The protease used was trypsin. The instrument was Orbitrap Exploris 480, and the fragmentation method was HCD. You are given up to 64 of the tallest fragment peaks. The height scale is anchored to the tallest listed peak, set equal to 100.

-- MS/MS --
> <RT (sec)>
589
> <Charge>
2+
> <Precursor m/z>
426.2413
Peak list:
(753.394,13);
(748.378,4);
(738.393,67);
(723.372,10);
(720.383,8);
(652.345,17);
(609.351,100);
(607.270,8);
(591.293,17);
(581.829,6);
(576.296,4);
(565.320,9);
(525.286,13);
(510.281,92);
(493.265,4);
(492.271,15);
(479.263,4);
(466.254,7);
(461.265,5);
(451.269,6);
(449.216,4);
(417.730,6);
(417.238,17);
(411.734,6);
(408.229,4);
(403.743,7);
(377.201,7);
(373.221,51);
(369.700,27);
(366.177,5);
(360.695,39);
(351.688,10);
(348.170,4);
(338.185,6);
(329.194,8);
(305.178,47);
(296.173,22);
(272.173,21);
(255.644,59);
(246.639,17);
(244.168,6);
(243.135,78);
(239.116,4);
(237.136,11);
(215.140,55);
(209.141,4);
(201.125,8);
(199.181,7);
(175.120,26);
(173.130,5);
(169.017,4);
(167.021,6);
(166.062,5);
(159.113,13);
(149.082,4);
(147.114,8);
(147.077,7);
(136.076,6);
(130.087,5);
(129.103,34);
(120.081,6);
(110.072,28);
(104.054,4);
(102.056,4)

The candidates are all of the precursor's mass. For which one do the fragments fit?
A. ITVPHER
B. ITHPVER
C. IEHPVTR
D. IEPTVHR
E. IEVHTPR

Answer: E

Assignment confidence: confident
Assignments: y1 at 175.120 | y2 at 272.173 | y3 at 373.221 | y4 at 510.281 | y4 2+ at 255.644 | y5 at 609.351 | y5 2+ at 305.178 | y6 at 738.393 | y6 2+ at 369.700 | b2 at 243.135 | b4 at 479.263 | y4-H2O at 492.271 | y4-H2O 2+ at 246.639 | y5-H2O 2+ at 296.173 | y6-H2O at 720.383 | y6-H2O 2+ at 360.695 | a2 at 215.140 | a4 at 451.269 | parent-H2O 2+ at 417.238 | parent-NH3 2+ at 417.730 | internal VH-CO at 209.141 | internal VH at 237.136 | internal HT at 239.116 | internal VHT at 338.185 | internal EVH-H2O at 348.170 | internal EVH at 366.177 | imm. E at 102.056 | imm. H at 110.072